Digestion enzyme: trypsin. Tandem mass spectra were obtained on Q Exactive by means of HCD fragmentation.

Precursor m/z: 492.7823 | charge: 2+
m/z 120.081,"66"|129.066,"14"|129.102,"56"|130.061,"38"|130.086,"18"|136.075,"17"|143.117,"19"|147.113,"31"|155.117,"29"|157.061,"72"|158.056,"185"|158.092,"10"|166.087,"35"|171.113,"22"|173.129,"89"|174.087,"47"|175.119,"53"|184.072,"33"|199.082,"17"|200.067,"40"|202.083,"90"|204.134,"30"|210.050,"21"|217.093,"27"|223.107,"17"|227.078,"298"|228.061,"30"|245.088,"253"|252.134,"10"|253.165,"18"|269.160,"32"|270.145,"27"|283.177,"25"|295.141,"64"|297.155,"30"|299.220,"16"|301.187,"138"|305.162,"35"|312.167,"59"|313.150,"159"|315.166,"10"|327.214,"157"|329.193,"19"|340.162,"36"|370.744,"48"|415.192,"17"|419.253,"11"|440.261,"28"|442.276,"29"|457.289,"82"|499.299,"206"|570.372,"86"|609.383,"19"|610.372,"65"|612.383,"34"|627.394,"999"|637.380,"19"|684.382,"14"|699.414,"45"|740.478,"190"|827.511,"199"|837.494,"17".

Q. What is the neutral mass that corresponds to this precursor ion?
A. The value is 983.550 Da, the product of (m/z − 1.00728) and 2.

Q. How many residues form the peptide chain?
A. 9 residues.

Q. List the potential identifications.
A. [Carbamyl]-NSIGIRPGK, probability 90%

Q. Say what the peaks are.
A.
ion	m/z
y1+ +K	147.11
y2+ +G	204.13
y3+ +P	301.19
y4+ +R	457.29
y5+ +I	570.37
y6+ +G	627.39
y7+ +I	740.48
y7++	370.74
y8+ +S	827.51
b1+ +[Carbamyl]-N	158.06
b2+ +S	245.09
b4+ +IG	415.19
b6+ +IR	684.38
y1-H2O+	129.10
y1-NH3+	130.09
y3-H2O+	283.18
y4-NH3+	440.26
y6-NH3+	610.37
b2-H2O+	227.08
b2-NH3+	228.06
b3-H2O+	340.16
a1+	130.06
a2+	217.09
int(IG-CO)	143.12
int(IG)	171.11
int(GIR)	327.21